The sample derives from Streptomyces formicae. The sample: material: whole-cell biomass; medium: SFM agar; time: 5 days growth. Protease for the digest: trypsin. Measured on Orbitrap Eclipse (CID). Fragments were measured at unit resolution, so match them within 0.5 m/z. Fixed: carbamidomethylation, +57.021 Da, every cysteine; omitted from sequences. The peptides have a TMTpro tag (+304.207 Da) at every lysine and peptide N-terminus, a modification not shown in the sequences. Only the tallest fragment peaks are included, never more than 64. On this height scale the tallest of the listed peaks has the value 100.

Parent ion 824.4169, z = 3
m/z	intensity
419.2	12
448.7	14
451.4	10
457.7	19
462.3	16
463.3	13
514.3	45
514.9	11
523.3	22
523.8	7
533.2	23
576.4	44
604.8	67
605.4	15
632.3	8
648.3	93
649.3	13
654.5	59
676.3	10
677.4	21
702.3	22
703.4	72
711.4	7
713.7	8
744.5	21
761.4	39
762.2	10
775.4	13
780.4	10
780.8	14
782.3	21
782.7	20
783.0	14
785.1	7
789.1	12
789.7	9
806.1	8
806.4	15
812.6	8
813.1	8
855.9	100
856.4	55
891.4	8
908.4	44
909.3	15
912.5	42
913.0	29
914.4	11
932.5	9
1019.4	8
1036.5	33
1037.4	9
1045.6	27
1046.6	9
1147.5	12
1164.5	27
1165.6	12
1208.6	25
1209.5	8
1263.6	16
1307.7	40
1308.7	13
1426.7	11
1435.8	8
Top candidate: DGVPASTLYVQQFIDNDER
Match probability: 99%
Formula: C102[13C]7H168N26[15N]2O37; Calculated mass: 2470.2301 Da; Bond coverage: 12 of 18; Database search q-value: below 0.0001; Protein match: 23S rRNA (Guanosine-2'-O-)-methyltransferase rlmB (KY5_3729c, A0A291QB86); Location: 87-105; Protein's organism: Streptomyces formicae
Fragment matches:
  419.2 y3
  533.2 y4
  576.4 b3
  604.8 b9^2+
  632.3 y10^2+
  648.3 y5
  649.3 y5 M+1
  654.5 b10^2+
  713.7 y11^2+
  744.5 b5
  761.4 y6
  762.2 y6 M+1
  782.3 b12^2+
  855.9 b13^2+
  908.4 y7
  909.3 y7 M+1
  912.5 b14^2+
  914.4 b7-18
  932.5 b7
  1036.5 y8
  1037.4 y8 M+1
  1045.6 b8
  1046.6 b8 M+1
  1164.5 y9
  1165.6 y9 M+1
  1208.6 b9
  1209.5 b9 M+1
  1263.6 y10
  1307.7 b10
  1308.7 b10 M+1
  1426.7 y11
  1435.8 b11